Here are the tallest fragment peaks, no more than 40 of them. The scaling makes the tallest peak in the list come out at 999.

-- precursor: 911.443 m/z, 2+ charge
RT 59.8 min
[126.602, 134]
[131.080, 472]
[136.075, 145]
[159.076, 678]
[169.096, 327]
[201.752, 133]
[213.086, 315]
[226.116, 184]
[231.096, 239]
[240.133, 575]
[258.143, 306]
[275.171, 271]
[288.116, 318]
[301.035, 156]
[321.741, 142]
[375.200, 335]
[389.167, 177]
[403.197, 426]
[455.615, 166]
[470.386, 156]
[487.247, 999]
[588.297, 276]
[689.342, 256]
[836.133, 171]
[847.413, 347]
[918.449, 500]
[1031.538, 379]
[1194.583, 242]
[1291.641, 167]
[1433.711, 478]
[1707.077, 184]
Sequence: SAETPAAYIASATTPDQK
Match probability: 99%
PTMs: none | Elemental formula: C78H124N20O30 | Theoretical neutral mass: 1820.8792 Da | Intensity explained: 80% | Protein match: uroporphyrinogen-III C-methyltransferase (cobA, A0A0K2GAM7) | Protein positions: 196-213 | Taxon: Nitrospira moscoviensis | Precursor neutral mass: 1820.871 Da
Fragment ions:
mz,ion
487.247,y4
159.076,b2
240.133,internal PAA
918.449,y9
1433.711,y14
131.080,a2
403.197,internal PAAY
1031.538,y10
847.413,y8
169.096,internal PA
288.116,b3
213.086,internal PD
258.143,y2-NH3
588.297,y5
275.171,y2
689.342,y6
1194.583,y11
231.096,internal ET
389.167,b4
136.075,immonium Y

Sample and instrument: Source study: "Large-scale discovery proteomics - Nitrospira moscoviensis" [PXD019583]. Sample organism: Nitrospira moscoviensis. Conditions of this sample: run type: fraction series; strain: M-1; genome: NZ_CP011801.1; material: cells; medium: NOB mineral salts medium with nitrite; setting: membrane bioreactor, steady state; extract: soluble protein fraction, high pH reversed-phase fractionated; fraction: high pH fraction 3. Protein cleavage by trypsin. What were the spectra measured on? Q Exactive.